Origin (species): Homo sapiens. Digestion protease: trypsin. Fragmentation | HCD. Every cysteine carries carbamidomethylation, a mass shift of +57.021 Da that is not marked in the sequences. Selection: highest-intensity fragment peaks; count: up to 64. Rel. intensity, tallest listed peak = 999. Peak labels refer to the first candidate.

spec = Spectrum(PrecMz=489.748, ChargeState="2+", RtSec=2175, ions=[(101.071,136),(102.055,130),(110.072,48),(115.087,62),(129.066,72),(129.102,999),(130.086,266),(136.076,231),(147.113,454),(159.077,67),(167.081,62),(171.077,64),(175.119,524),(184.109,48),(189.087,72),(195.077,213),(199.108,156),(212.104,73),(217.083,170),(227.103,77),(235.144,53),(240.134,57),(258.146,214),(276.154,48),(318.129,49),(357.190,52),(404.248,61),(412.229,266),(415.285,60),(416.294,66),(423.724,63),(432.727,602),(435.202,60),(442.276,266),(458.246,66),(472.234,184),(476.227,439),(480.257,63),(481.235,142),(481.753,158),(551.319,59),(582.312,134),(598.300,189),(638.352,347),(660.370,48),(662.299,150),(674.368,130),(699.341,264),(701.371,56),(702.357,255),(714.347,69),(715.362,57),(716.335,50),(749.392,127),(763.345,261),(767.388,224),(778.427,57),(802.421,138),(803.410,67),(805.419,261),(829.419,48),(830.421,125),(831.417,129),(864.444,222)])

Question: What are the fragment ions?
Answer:
y1 +K: 147.11
y2 +E: 276.15
y3 +K: 404.25
y4 +F: 551.32
y5 +S: 638.35
y6 +E: 767.39
y7 +P: 864.44
y7 2+: 432.73
b2 +NP: 212.10
y1-H2O: 129.10
y1-NH3: 130.09
y2-H2O: 258.15
y6-H2O: 749.39
y7-H2O 2+: 423.72
b2-NH3: 195.08
a2: 184.11
precursor-NH3 2+: 481.24
E immonium: 102.06

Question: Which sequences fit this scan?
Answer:
  NPESFKEK	confident, 99%

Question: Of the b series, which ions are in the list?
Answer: b2.

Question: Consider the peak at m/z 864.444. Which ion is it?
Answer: The signal at m/z 864.444 is annotated y7: the last 7 residues (PESFKEK), charge 1+.

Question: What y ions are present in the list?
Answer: y1, y2, y3, y4, y5, y6 and y7.